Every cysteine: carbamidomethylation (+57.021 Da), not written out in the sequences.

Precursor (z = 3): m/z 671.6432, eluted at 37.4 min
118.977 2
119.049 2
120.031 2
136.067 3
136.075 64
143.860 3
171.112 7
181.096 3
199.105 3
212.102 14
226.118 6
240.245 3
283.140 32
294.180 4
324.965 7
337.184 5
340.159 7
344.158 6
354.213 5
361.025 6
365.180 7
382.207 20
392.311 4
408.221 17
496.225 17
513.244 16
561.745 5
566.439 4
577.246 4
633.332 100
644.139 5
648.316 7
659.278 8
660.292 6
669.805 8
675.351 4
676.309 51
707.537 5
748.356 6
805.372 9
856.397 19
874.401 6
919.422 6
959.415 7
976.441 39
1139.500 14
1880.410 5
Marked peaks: {"633.332": "y5", "136.075": "imm Y", "676.309": "b6", "976.441": "y9", "283.140": "b3", "382.207": "b4", "856.397": "b8-H2O", "496.225": "b5-NH3", "408.221": "y3", "513.244": "b5", "212.102": "b2", "1139.500": "y10", "805.372": "y7", "659.278": "b6-NH3", "171.112": "int AV", "648.316": "a6", "959.415": "y9-NH3", "365.180": "b4-NH3", "340.159": "int PQN", "919.422": "y8", "874.401": "b8", "748.356": "y6", "660.292": "y12-H2O²⁺", "226.118": "int PQ", "354.213": "a4", "561.745": "y10-NH3²⁺", "294.180": "y2", "181.096": "int PT-H2O", "199.105": "int PT"}
First choice: PNAVMYPTYGNGDPQNFK, probability 0.99
Modified residues: none; Elemental formula: C90H129N23O28S; Error: -1.0 ppm; Source protein: Matrilysin (MMP7, P09237); Protein positions: 228-245; Species: Homo sapiens; Measured neutral mass: 2011.908 Da; Stretches of unproven order: P1-N2, P7-T8, P14-Q15, F17-K18

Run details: Species: Homo sapiens. The spectra were recorded with HCD fragmentation.